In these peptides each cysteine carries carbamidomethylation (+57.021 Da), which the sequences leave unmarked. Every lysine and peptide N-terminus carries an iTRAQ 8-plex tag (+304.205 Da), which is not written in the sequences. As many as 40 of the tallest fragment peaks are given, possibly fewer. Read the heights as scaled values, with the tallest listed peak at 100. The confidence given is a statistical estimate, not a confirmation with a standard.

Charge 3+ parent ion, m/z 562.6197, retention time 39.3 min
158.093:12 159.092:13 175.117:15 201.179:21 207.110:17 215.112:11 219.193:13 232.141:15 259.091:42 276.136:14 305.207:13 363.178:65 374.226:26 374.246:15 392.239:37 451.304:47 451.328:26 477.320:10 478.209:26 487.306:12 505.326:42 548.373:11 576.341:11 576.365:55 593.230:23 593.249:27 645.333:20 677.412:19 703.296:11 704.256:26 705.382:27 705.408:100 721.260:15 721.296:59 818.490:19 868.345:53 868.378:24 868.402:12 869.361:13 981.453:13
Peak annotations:
175.117: y1 +R
232.141: y2 +G
363.178: y3 +M
478.209: y4 +D
593.230: y5 +D
721.296: y6 +Q
868.378: y7 +F
981.453: y8 +I
392.239: b1 +S
505.326: b2 +L
576.365: b3 +A
705.408: b4 +E
818.490: b5 +I
158.093: y1-NH3
215.112: y2-NH3
703.296: y6-H2O
704.256: y6-NH3
548.373: a3
677.412: a4
276.136: internal-FQ
Proposed peptides:
  SLAEIFQDDMGR, near certain, 99%
Calculated mass: 1684.8397 Da; Matched intensity: 58%; Observed mass: 1684.837 Da; Order not fixed by the main ion series: none

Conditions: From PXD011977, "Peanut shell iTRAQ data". The sample was taken from Arachis hypogaea. Experimental condition: run type: fraction series; material: shell; extract: high-pH reversed-phase peptide fraction; itraq channels: mixed treatment conditions. The protein sample was treated with trypsin for digestion. The data come from TripleTOF 5600.